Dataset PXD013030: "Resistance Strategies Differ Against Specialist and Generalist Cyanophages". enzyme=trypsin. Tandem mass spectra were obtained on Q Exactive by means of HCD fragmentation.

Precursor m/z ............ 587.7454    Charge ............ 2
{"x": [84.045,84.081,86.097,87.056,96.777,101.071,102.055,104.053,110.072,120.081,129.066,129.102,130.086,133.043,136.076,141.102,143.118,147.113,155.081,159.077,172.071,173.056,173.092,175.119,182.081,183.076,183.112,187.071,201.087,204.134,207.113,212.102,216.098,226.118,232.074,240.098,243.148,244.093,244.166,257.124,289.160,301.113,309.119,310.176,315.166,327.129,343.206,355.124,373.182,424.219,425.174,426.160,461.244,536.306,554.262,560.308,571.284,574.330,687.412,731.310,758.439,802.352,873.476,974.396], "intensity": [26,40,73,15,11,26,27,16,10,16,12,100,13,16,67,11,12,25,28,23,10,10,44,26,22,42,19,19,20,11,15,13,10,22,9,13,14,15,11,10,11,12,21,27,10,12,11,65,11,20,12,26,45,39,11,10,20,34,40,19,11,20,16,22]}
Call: EAGDAC[Carbamidomethyl]FNKY
Confidence: 99%
Modified residues: carbamidomethylation on C6; Precursor mass error: +0.1 ppm; Backbone bonds with an ion: 7 of 9; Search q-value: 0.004; Observed mass: 1173.476 Da
Assigned peaks:
84.045 immonium E-H2O
84.081 immonium K-NH3
87.056 immonium N
102.055 a1
120.081 immonium F
133.043 immonium C(cam)
136.076 immonium Y
173.092 a2
182.081 y1
183.076 b2-H2O
201.087 b2
240.098 b3-H2O
244.093 int AGD
310.176 y2
355.124 b4-H2O
424.219 y3
426.160 b5-H2O
554.262 y4-NH3
571.284 y4
731.310 y5
802.352 y6
974.396 y8